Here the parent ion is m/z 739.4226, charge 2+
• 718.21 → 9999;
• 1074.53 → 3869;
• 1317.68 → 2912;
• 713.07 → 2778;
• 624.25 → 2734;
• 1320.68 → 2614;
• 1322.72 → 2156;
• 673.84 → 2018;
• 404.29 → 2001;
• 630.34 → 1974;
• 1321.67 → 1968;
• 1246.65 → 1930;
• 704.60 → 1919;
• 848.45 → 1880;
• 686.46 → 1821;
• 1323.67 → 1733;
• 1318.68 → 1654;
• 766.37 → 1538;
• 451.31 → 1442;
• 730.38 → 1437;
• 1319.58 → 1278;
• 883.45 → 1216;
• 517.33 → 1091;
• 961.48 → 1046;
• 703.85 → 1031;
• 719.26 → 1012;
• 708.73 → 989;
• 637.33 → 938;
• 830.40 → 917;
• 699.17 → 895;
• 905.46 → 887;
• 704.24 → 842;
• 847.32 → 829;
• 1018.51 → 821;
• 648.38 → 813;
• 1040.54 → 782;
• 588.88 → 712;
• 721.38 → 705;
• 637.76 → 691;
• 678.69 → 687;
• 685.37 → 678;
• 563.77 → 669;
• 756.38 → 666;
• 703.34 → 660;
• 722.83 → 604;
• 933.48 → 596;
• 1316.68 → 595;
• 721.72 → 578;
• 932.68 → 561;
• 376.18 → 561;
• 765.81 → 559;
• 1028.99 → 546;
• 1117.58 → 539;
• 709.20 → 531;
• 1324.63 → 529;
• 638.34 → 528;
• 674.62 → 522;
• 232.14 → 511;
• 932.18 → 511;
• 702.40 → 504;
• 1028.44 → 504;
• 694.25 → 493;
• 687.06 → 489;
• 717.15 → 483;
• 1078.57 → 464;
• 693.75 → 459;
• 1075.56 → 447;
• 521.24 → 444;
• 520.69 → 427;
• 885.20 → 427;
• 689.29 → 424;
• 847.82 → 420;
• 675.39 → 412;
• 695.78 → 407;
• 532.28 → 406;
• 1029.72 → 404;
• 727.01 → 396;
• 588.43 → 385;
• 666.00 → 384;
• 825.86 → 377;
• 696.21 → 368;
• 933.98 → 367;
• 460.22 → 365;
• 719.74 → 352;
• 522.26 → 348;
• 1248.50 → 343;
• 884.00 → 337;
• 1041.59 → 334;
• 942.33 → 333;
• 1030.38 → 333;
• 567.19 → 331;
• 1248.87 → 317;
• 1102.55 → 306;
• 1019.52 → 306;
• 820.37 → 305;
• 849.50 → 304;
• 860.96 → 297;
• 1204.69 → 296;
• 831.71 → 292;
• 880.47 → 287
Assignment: [TMTpro]-VLMAEGLVEGR
Confidence in the match: 99%
Alternatives: none in contention
Calculated monoisotopic mass: 1476.8295 Da | Precursor error: +0.8 ppm | Matched intensity: 23% | Bond coverage: 8 of 10 | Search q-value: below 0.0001 | Measured neutral mass: 1476.831 Da
Marked peaks: 1074.53: y10, 404.29: b1, 630.34: y6 or b3-H2O, 1246.65: b9, 848.45: b5, 730.38: precursor-H2O^2, 517.33: b2, 961.48: y9, 830.40: y8, 905.46: b6, 1018.51: b7, 648.38: b3, 376.18: a1, 1117.58: b8, 232.14: y2, 1075.56: y10+i, 460.22: y4, 1019.52: b7+i, 849.50: b5+i

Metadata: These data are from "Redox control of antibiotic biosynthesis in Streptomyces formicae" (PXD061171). Source species: Streptomyces formicae. Sample details: material: whole-cell biomass; medium: SFM agar; time: 5 days growth. Proteolysis was carried out with trypsin. Run on Orbitrap Eclipse, fragmented with CID. Expect fragment mass errors of up to 0.5 m/z.